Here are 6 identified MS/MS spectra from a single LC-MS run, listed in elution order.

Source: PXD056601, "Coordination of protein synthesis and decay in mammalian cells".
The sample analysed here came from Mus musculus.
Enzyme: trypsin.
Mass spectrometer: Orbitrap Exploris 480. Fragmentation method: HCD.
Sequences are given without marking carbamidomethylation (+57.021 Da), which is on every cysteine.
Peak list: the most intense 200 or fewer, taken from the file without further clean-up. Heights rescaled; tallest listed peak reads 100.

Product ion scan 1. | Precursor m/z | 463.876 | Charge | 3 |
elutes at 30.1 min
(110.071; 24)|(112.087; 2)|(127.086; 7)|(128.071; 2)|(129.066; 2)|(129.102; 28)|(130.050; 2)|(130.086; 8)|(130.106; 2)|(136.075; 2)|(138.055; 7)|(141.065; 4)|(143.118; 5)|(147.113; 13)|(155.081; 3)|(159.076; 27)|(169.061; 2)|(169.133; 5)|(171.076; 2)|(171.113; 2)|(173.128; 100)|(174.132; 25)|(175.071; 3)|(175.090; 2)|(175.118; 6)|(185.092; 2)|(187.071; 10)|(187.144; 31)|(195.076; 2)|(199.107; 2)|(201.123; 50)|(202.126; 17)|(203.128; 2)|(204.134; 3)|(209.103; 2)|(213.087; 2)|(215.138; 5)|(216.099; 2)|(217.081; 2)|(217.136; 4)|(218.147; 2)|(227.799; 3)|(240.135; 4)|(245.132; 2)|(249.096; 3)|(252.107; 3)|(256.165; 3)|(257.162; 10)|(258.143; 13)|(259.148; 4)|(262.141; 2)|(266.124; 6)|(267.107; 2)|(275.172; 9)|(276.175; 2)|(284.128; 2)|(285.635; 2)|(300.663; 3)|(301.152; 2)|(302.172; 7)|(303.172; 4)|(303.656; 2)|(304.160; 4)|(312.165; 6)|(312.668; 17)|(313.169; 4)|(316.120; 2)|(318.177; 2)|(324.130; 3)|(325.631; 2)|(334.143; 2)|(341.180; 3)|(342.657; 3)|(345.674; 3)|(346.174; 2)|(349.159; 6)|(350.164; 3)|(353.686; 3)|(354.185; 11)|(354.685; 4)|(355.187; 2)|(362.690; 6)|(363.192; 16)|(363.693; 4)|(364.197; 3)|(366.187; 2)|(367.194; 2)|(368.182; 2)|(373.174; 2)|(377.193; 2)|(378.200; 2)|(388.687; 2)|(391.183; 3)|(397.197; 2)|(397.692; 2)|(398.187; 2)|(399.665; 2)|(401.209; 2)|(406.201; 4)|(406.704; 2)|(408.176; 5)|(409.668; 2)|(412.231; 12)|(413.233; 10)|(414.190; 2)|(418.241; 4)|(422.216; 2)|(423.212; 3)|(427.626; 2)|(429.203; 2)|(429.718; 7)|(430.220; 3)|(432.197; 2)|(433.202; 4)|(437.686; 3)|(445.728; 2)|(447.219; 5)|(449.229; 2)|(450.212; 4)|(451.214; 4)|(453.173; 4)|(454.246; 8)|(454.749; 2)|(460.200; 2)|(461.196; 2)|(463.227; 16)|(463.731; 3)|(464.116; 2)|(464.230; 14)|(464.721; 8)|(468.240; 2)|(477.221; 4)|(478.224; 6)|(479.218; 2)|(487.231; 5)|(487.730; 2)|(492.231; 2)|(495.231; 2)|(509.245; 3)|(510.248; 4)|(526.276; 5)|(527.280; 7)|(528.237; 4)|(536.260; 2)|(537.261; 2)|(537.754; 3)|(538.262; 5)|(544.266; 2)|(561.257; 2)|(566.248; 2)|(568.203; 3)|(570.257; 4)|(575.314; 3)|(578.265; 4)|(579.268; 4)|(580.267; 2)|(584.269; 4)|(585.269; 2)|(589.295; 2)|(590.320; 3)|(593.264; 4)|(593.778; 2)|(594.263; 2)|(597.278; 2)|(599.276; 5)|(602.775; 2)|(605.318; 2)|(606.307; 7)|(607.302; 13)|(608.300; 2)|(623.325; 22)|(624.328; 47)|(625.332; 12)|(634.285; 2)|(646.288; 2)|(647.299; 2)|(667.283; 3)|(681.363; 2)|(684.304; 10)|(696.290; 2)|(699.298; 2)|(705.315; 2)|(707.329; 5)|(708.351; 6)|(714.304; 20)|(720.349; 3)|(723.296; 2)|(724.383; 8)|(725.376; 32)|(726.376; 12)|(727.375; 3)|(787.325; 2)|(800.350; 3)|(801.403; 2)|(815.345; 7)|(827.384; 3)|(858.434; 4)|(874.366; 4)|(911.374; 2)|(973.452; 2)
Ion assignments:
147.113 → y1
275.172 → y2
447.219 → y4
575.314 → y5
801.403 → y7
401.209 → y7^2
858.434 → y8
429.718 → y8^2
973.452 → y9
487.231 → y9^2
537.754 → y10^2
187.071 → b2
129.102 → y1-H2O
130.086 → y1-NH3
257.162 → y2-H2O
258.143 → y2-NH3
373.174 → y3-NH3
429.203 → y4-H2O
478.224 → y9-H2O^2
593.264 → y11-H2O^2
169.061 → b2-H2O
159.076 → a2
130.106 → y1-H2O+i
259.148 → y2-NH3+i
276.175 → y2+i
430.220 → y8^2+i
487.730 → y9^2+i
Hits:
  DAETDGPEKGDQK (90%)
PTMs: none
Chemical formula: C55H88N16O26
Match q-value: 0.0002
Observed mass: 1388.606 Da
Residues whose order the peaks leave open: D1-A2, P7-E8, G10-D11

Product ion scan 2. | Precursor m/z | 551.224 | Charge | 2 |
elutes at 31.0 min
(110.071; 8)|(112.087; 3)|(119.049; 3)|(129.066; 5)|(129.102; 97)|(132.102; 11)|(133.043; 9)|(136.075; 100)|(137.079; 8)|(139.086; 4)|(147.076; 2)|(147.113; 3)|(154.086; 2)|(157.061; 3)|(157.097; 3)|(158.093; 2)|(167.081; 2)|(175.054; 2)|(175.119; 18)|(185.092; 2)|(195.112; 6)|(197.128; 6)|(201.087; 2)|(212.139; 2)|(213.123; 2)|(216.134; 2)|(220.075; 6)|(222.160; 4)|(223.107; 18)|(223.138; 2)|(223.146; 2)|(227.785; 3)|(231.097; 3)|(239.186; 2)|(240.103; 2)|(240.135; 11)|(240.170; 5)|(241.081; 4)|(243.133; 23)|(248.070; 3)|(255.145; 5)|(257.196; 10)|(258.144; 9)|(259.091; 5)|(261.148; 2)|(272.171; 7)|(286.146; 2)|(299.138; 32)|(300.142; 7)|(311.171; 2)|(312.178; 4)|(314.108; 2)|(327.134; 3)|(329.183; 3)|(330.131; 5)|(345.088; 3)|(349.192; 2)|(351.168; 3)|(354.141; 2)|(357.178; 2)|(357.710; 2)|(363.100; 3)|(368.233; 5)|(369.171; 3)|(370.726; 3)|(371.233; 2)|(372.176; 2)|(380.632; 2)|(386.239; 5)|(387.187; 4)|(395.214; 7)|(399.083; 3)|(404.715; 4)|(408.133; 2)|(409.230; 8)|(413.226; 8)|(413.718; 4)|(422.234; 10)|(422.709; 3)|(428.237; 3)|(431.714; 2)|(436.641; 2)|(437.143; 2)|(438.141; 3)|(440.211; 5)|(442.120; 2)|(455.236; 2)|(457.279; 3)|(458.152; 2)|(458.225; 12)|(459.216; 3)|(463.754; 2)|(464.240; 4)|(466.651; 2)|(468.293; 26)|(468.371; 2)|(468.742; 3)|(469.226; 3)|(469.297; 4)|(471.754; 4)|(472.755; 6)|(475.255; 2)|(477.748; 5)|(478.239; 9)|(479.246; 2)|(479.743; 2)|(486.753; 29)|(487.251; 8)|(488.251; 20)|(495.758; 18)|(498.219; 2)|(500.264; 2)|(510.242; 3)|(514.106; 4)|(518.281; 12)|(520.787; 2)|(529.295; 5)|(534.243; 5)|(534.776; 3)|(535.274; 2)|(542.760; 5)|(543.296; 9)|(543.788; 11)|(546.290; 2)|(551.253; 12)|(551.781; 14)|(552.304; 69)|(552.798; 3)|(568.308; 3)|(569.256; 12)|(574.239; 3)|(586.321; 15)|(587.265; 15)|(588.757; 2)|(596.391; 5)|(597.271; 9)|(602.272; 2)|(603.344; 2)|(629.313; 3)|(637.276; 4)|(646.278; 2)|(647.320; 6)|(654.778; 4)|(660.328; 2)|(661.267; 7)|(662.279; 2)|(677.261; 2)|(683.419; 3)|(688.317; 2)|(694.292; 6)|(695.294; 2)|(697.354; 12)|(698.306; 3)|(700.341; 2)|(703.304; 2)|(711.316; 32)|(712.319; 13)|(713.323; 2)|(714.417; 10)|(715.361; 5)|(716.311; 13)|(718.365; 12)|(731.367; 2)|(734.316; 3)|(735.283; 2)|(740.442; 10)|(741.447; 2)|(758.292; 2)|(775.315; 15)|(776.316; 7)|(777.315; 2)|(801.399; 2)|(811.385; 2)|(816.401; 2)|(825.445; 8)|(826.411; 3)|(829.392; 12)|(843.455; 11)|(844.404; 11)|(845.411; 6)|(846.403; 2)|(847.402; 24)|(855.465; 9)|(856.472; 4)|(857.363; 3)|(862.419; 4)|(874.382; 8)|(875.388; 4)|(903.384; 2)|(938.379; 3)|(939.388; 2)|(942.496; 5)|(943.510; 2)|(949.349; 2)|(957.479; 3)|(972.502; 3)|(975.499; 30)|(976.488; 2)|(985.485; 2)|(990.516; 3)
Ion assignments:
175.119 → y1
312.178 → y2
459.216 → y3
574.239 → y4
661.267 → y5
775.315 → y6
938.379 → y7
327.134 → b2
158.093 → y1-NH3
395.214 → y3-CH4SO
510.242 → y4-CH4SO
597.271 → y5-CH4SO
711.316 → y6-CH4SO
758.292 → y6-NH3
874.382 → y7-CH4SO
299.138 → a2
110.071 → Imm-H
112.087 → Imm-R-NH3
136.075 → Imm-Y
137.079 → Imm-Y+i
300.142 → a2+i
712.319 → y6-CH4SO+i
713.323 → y6-CH4SO+2i
776.316 → y6+i
777.315 → y6+2i
875.388 → y7-CH4SO+i
939.388 → y7+i
Hits:
  YYNSDM(+15.99)HR (99%)
PTMs: oxidation on M6
Chemical formula: C46H64N14O16S
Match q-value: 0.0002
Observed mass: 1100.433 Da
Residues whose order the peaks leave open: none

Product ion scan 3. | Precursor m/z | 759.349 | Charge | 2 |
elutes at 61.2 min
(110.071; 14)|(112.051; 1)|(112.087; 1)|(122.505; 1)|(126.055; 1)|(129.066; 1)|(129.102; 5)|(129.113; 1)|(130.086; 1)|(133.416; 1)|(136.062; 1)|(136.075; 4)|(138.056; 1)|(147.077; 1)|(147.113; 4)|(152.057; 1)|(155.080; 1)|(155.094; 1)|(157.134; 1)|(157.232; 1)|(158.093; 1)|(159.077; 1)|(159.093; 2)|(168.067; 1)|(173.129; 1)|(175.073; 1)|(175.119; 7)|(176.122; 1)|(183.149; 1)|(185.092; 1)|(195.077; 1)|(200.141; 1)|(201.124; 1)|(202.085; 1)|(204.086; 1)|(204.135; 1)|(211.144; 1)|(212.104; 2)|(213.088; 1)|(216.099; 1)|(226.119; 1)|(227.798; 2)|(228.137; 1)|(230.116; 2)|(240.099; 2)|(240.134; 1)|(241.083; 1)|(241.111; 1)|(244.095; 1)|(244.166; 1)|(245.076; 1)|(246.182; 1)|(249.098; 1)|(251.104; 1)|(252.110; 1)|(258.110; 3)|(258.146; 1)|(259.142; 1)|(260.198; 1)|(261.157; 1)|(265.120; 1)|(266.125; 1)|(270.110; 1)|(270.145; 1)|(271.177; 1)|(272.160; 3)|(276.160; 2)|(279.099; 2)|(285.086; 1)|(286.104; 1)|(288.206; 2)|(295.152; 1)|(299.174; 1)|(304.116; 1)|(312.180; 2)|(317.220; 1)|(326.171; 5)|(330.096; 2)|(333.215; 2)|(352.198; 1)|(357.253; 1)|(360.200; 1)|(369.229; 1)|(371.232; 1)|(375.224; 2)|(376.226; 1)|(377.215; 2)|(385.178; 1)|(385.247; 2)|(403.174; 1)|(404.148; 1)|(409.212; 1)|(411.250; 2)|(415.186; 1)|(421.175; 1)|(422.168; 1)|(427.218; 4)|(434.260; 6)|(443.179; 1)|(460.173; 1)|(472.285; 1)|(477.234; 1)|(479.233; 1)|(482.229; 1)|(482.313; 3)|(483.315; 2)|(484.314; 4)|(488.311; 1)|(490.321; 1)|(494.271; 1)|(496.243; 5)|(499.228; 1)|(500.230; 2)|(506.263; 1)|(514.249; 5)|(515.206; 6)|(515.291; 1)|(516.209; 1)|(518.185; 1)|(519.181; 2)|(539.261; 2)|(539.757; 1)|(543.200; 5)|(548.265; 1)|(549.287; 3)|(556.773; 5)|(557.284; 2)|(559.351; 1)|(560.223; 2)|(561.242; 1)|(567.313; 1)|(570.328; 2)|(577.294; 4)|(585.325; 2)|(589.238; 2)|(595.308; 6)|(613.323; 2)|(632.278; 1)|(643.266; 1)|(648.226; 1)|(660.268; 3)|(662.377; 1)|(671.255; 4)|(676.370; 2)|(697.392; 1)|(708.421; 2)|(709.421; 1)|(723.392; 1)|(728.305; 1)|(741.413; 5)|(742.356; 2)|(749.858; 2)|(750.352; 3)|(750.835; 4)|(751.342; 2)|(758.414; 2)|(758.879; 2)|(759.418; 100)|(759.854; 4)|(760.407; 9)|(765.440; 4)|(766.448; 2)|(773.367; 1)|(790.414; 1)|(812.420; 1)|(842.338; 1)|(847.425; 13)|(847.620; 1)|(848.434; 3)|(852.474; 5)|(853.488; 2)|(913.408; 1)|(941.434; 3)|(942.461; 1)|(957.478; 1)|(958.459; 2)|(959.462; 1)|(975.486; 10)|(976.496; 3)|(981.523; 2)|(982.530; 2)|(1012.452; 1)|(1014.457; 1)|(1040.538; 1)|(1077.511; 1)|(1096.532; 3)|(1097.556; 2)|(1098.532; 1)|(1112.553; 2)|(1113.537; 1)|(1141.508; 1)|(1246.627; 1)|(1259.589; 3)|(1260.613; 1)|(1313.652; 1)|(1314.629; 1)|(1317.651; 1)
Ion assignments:
175.119 → y1
377.215 → y3
506.263 → y4
577.294 → y5
676.370 → y6
790.414 → y7
847.425 → y8
975.486 → y9
1112.553 → y10
556.773 → y10^2
543.200 → b4
671.255 → b5
842.338 → b7
158.093 → y1-NH3
259.142 → y2-NH3
773.367 → y7-NH3
957.478 → y9-H2O
958.459 → y9-NH3
479.233 → y9-H2O^2
548.265 → y10-NH3^2
515.206 → a4
643.266 → a5
750.352 → p-H2O^2
750.835 → p-NH3^2
110.071 → Imm-H
112.087 → Imm-R-NH3
129.113 → Imm-R
136.075 → Imm-Y
176.122 → y1+i
516.209 → a4+i
751.342 → p-NH3^2+i
848.434 → y8+i
959.462 → y9-NH3+i
976.496 → y9+i
Hits:
  (-17.03)-QYMHQGNVAETTR (90%)
PTMs: cyclisation to pyroglutamate on the N-terminus
Chemical formula: C63H96N20O22S
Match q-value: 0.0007
Observed mass: 1516.683 Da
Residues whose order the peaks leave open: Q1-M3

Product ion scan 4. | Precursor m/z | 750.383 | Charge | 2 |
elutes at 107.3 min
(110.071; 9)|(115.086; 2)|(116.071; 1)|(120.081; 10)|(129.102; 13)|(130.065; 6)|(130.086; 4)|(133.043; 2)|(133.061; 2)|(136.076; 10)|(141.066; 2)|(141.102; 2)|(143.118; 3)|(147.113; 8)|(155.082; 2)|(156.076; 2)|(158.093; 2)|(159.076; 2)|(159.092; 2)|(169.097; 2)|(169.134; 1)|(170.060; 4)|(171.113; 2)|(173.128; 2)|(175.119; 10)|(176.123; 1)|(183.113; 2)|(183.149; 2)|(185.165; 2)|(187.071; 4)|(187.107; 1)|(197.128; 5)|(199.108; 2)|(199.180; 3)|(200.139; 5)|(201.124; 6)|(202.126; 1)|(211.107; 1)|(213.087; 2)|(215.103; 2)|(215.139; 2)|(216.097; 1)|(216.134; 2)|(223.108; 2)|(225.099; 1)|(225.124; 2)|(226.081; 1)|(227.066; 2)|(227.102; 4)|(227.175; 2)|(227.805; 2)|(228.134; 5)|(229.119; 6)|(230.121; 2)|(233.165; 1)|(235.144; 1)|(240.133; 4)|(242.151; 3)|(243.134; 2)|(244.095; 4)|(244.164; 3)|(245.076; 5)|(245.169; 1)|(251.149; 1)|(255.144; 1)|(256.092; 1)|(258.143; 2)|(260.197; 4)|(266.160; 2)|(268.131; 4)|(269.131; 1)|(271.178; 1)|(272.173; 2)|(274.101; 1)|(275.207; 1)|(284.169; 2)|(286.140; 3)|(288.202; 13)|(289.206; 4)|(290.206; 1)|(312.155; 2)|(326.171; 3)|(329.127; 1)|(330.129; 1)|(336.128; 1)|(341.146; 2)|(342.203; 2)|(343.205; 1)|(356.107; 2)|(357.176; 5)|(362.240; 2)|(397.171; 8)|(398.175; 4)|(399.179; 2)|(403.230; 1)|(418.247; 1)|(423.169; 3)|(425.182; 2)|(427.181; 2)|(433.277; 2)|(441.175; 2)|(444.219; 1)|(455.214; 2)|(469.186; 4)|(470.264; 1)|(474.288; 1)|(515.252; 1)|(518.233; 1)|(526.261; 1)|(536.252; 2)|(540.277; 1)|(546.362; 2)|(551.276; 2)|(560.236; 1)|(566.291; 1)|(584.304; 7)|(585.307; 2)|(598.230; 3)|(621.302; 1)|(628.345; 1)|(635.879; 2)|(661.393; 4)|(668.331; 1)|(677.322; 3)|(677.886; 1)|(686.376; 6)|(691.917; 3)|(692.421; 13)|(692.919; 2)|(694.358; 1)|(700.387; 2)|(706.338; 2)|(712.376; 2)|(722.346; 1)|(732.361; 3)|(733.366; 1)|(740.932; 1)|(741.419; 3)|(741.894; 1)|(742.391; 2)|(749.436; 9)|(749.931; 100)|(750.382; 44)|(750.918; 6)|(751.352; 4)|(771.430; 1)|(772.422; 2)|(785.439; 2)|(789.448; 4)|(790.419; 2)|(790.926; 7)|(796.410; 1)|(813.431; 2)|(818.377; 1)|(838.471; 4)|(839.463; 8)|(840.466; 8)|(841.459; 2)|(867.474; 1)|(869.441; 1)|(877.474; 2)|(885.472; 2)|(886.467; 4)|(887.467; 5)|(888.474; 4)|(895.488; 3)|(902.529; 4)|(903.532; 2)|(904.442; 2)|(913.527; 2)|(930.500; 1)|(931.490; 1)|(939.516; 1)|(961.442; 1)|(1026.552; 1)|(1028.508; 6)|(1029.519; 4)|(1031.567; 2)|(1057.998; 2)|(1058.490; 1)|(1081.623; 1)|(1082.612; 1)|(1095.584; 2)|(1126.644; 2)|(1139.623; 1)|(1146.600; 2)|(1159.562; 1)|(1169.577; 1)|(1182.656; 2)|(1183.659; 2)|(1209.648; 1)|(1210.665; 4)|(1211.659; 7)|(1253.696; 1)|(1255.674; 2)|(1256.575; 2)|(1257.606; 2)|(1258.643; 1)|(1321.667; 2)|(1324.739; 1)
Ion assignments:
147.113 → y1
275.207 → y2
362.240 → y3
433.277 → y4
546.362 → y5
661.393 → y6
789.448 → y7
902.529 → y8
1031.567 → y9
1146.600 → y10
225.124 → b2
469.186 → b4
598.230 → b5
677.322 → b12^2
129.102 → y1-H2O
130.086 → y1-NH3
771.430 → y7-H2O
772.422 → y7-NH3
668.331 → b12-H2O^2
197.128 → a2
326.171 → a3
750.382 → p^2
903.532 → y8+i
Hits:
  (-17.03)-QLEDELQDLASKK (90%)
PTMs: cyclisation to pyroglutamate on the N-terminus
Chemical formula: C64H106N16O25
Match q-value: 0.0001
Observed mass: 1498.751 Da
Residues whose order the peaks leave open: Q1-L2

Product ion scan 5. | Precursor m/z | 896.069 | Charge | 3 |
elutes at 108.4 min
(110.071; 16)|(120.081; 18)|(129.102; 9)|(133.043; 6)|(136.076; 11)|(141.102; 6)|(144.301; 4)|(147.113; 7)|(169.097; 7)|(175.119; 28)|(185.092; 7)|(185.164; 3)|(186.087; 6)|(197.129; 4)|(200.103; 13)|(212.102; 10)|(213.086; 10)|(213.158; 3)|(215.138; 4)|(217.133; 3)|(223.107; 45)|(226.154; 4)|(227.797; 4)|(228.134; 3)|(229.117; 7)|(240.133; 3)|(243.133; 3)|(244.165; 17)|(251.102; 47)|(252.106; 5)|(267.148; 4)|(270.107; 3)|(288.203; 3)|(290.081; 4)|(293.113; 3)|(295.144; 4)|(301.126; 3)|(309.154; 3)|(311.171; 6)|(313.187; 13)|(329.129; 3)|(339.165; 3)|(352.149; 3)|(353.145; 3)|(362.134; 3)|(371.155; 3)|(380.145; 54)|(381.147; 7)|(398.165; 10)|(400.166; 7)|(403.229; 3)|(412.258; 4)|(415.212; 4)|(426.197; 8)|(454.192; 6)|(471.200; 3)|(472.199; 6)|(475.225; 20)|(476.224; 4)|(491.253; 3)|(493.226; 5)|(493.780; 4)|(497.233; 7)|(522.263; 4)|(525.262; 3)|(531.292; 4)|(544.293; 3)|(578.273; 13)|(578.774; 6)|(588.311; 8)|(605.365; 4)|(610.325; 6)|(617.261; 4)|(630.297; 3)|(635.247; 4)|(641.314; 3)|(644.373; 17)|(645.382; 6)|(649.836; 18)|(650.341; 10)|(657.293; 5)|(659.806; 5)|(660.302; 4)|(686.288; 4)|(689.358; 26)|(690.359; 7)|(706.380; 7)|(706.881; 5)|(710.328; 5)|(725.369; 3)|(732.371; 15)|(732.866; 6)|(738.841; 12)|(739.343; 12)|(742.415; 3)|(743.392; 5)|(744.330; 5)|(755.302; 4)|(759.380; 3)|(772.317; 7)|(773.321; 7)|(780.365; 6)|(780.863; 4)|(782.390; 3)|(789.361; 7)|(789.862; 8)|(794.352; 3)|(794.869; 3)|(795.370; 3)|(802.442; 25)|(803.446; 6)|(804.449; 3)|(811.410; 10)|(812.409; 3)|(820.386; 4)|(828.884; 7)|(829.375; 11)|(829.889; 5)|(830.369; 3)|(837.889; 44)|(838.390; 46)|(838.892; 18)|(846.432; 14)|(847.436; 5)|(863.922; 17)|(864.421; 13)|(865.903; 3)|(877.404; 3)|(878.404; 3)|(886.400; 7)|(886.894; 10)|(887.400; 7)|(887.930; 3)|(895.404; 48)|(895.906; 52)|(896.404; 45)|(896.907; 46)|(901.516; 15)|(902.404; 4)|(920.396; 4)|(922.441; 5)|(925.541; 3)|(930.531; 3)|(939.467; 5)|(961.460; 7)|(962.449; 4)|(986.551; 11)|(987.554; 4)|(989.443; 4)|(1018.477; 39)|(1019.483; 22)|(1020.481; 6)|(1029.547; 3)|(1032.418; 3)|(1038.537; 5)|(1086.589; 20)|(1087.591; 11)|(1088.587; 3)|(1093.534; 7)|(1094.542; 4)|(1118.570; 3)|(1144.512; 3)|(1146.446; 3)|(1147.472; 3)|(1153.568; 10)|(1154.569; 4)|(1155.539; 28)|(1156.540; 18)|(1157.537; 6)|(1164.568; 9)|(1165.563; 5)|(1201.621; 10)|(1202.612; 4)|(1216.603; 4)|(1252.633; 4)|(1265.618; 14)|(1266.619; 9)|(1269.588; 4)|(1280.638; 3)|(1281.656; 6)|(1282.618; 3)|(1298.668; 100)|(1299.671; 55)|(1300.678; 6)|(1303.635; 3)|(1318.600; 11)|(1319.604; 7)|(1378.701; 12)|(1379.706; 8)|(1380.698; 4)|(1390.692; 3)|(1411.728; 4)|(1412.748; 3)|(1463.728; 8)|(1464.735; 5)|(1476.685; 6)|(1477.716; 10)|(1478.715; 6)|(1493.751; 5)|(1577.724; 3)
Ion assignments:
147.113 → y1
244.165 → y2
605.365 → y5
742.415 → y6
986.551 → y8
493.780 → y8^2
544.293 → y9^2
1390.692 → y12
1477.716 → y13
169.097 → b2
240.133 → b3
400.166 → b4
471.200 → b5
686.288 → b7
773.321 → b8
920.396 → b9
129.102 → y1-H2O
226.154 → y2-H2O
794.869 → y14-H2O^2
795.370 → y14-NH3^2
755.302 → b8-H2O
1032.418 → b19-H2O^2
141.102 → a2
110.071 → Imm-H
120.081 → Imm-F
133.043 → Imm-C(cam)
987.554 → y8+i
1478.715 → y13+i
Hits:
  APACASQSFCESSSETPFHFTLPK (90%)
PTMs: only the fixed ones
Chemical formula: C117H172N30O39S2
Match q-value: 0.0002
Observed mass: 2685.185 Da
Residues whose order the peaks leave open: A1-P2, S6-Q7, C10-E11, S13-E15, P17-F18, F20-L22

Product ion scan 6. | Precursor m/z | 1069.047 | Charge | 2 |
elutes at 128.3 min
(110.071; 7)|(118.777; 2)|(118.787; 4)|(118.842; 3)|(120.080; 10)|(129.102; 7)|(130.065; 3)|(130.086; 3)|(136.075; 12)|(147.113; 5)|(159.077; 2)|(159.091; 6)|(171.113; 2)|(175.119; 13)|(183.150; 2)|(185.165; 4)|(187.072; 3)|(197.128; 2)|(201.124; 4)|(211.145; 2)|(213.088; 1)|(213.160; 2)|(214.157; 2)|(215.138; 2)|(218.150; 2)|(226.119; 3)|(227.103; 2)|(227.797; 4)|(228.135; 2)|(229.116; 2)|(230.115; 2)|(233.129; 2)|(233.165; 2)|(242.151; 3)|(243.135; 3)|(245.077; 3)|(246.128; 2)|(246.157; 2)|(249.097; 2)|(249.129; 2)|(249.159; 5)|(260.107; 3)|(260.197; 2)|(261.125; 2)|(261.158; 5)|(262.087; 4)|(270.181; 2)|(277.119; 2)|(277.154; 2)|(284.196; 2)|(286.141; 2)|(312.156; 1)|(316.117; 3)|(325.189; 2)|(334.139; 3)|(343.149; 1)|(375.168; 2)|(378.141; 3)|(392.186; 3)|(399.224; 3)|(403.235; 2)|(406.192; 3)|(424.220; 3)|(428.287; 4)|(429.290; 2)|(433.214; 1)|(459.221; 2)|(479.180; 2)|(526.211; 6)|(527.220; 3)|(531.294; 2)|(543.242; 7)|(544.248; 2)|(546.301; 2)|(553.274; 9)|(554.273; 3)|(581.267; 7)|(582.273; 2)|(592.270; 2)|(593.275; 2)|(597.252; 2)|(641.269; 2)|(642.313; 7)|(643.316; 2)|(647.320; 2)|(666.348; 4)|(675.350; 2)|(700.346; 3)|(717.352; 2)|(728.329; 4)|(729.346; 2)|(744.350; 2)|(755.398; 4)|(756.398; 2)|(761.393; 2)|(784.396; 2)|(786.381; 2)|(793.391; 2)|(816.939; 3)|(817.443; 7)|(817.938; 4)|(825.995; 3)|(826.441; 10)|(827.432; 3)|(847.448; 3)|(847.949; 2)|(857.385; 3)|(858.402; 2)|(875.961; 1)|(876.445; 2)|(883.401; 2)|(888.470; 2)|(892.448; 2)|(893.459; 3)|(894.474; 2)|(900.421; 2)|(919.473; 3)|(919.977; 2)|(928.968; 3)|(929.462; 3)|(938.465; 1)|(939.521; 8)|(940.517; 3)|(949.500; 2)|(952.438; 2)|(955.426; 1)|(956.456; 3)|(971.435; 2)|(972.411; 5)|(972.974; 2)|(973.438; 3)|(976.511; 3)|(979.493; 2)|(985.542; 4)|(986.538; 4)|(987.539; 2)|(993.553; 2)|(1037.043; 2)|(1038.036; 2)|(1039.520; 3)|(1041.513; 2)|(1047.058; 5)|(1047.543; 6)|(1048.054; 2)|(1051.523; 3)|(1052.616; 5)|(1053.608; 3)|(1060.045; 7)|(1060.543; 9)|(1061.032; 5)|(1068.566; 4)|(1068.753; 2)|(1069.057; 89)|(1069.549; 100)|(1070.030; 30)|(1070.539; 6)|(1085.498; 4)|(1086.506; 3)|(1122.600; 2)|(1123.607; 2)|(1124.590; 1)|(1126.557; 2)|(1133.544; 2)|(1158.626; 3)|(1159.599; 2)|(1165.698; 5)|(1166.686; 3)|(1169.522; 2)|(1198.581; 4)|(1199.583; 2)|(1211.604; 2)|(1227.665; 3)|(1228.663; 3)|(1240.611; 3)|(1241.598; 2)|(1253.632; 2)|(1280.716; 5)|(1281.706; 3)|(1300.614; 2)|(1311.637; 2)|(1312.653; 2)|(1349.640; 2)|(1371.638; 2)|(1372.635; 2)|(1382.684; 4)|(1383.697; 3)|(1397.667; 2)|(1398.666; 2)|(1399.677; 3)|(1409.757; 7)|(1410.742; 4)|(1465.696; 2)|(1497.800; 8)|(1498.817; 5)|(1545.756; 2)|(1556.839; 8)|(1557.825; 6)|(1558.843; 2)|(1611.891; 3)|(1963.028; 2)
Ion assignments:
175.119 → y1
246.157 → y2
406.192 → y3
543.242 → y4
642.313 → y5
755.398 → y6
826.441 → y7
939.521 → y8
1052.616 → y9
1165.698 → y10
1280.716 → y11
1409.757 → y12
1556.839 → y13
847.448 → y14^2
875.961 → y15^2
919.473 → y16^2
187.072 → b2
581.267 → b6
728.329 → b7
857.385 → b8
972.411 → b9
1085.498 → b10
1198.581 → b11
1311.637 → b12
1382.684 → b13
526.211 → y4-NH3
647.320 → b12-H2O^2
972.974 → b18-H2O^2
159.077 → a2
553.274 → a6
700.346 → a7
1060.045 → p-H2O^2
284.196 → int. AIV
110.071 → Imm-H
120.080 → Imm-F
544.248 → y4+i
554.273 → a6+i
582.273 → b6+i
643.316 → y5+i
756.398 → y6+i
847.949 → y14^2+i
919.977 → y16^2+i
940.517 → y8+i
1060.543 → p-H2O^2+i
1086.506 → b10+i
1199.583 → b11+i
1383.697 → b13+i
Hits:
  GELSGHFEDLLLAIVHCAR (99%)
PTMs: only the fixed ones
Chemical formula: C94H149N27O28S
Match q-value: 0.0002
Observed mass: 2136.079 Da
Residues whose order the peaks leave open: G1-E2